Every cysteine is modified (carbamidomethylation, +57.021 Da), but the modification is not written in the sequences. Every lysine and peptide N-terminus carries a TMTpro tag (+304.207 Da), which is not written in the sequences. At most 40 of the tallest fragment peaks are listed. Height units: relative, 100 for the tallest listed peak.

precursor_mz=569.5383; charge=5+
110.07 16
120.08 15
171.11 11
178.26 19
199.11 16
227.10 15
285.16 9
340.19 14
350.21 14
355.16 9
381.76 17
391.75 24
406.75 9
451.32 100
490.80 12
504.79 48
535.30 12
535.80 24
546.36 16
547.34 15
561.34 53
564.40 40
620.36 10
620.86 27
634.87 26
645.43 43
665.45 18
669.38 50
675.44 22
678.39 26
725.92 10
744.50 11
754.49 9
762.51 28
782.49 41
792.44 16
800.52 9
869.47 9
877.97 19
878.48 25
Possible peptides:
#1 GIAVHPELFSIDNGLLTPTLK [99%]
Modified residues: only the fixed ones
Molecular formula: C119[13C]14H217N27[15N]4O36
Intensity explained: 80%
Species: Mus musculus
Precursor neutral mass: 2842.655 Da
Residues the ladder does not order: G1-A3, P6-E7, I11-D12, N13-G14, L15-T17
Assigned peaks: [(451.32, "y1"), (564.40, "y2"), (665.45, "y3"), (762.51, "y4"), (381.76, "y4^2"), (546.36, "b3"), (645.43, "b4"), (782.49, "b5"), (391.75, "b5^2"), (504.79, "b7^2"), (561.34, "b8^2"), (634.87, "b9^2"), (678.39, "b10^2"), (792.44, "b12^2"), (877.97, "b14^2"), (744.50, "y4-18"), (669.38, "b10-18^2"), (725.92, "b11-18^2"), (869.47, "b14-17^2"), (754.49, "a5"), (171.11, "internal-AV"), (199.11, "internal-TP"), (227.10, "internal-PE"), (285.16, "internal-NGL"), (340.19, "internal-PEL"), (110.07, "Imm-H"), (120.08, "Imm-F"), (878.48, "b14^2 iso1")]

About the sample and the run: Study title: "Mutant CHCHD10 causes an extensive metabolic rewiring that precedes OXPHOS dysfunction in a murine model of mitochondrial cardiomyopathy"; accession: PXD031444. Species: Mus musculus. The sample: material: heart. Proteins were proteolysed with trypsin. For these measurements the instrument was Orbitrap Fusion Lumos and fragmentation was done by HCD.